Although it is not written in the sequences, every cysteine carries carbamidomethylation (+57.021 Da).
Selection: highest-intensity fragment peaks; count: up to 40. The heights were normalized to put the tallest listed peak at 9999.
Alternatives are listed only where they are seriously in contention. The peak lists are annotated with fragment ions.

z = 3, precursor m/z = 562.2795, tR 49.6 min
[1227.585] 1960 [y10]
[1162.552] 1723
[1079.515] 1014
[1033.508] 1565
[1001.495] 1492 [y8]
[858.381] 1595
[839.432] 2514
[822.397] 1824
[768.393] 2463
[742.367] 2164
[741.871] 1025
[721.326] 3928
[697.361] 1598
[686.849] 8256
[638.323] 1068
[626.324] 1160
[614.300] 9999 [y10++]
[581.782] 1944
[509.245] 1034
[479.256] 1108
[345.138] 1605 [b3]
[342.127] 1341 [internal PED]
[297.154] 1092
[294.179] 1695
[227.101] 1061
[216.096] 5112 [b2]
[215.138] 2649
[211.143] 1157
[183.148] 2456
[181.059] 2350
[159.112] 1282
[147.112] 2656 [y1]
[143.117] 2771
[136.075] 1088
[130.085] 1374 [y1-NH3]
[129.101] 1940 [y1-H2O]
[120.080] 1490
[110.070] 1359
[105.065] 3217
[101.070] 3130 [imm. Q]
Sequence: SQEIPEDWDKNPVK
Reliability: probable, 90%
Monoisotopic mass: 1683.8104 Da
Intensity explained: 34%
Cleavages seen: 5 of 13
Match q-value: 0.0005
From protein: Protein disulfide-isomerase (H4Q32_005533, A0ABQ8N100)

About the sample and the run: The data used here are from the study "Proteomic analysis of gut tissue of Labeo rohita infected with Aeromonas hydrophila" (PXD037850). Sample organism: Labeo rohita. Sample details: material: intestine tissue; treatment: vehicle (PBS injection); time: 48 hours post infection. Peptides were generated by digestion with trypsin. Acquired on Orbitrap Fusion with HCD.